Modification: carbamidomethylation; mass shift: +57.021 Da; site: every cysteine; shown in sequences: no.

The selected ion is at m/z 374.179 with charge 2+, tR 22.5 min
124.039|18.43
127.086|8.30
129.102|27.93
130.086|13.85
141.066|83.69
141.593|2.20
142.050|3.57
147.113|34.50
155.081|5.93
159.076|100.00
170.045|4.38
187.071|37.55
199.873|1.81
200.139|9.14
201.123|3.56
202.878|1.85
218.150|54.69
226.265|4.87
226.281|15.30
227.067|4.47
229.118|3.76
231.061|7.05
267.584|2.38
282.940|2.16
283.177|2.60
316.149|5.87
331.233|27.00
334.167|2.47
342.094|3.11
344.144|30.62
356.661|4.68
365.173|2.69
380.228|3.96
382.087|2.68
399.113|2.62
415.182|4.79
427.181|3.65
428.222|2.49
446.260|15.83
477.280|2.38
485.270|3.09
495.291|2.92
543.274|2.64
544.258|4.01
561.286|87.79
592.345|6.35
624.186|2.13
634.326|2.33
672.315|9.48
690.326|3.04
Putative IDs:
* GEDDLAK (prob. 99%)
PTMs: none
Bonds covered: 6 of 6
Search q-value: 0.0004
Protein match: Chloroplast vesicle-inducing protein in plastids 1 (CHLRE_13g583550v5, Q66YD0)
Protein positions: 119-125
Assignments: 159.076 [a2], 561.286 [y5], 218.150 [y2], 187.071 [b2], 147.113 [y1], 344.144 [int(DDL)], 129.102 [y1-H2O], 331.233 [y3], 446.260 [y4], 130.086 [y1-NH3], 672.315 [y6-H2O], 200.139 [y2-H2O], 231.061 [int(DD)], 415.182 [int(DDLA)], 544.258 [y5-NH3], 229.118 [int(DL)], 201.123 [y2-NH3], 690.326 [y6], 365.173 [precursor-H2O 2+], 543.274 [y5-H2O], 399.113 [b4-H2O]

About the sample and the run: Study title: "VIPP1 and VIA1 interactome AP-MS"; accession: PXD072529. Species in the dataset: Synechocystis sp. PCC 6803 and Chlamydomonas reinhardtii. The study identifies interaction partners of the chloroplast protein VIA1 and the thylakoid remodelling factor VIPP1, using FLAG and anti-VIPP1 co-immunoprecipitation with mass spectrometry in Chlamydomonas reinhardtii under standard and high light, in wild type and via1 backgrounds, with bead-only or untagged controls. A FLAG IP of a tagged VIA1 ortholog in Synechocystis sp. PCC 6803 tests conservation. Sample details: extract: co-immunoprecipitation eluate, in-gel trypsin digest. Protein cleavage by trypsin. Fragmentation was carried out by HCD.